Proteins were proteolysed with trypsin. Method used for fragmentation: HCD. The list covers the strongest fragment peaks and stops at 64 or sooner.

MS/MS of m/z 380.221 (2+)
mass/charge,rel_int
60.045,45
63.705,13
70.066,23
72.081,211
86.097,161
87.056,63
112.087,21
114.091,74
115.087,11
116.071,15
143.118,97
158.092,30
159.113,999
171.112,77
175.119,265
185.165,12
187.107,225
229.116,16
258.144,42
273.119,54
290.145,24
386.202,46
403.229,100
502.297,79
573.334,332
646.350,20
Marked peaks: 60.045 (a1), 72.081 (Imm-V), 86.097 (Imm-L/I), 112.087 (Imm-R-17), 143.118 (VA-28 internal), 158.092 (y1-17), 159.113 (a2), 171.112 (VA internal), 175.119 (y1), 187.107 (b2), 229.116 (LD internal), 258.144 (b3), 273.119 (y2-17), 290.145 (y2), 386.202 (y3-17), 403.229 (y3), 502.297 (y4), 573.334 (y5)
Potential peptides:
* SVAVLDR (confidence 99%)
Elemental formula: C32H58N10O11
Monoisotopic mass: 758.4287 Da
Share of listed intensity explained: 92%
Bond coverage: 5 of 6
Neutral mass: 758.427 Da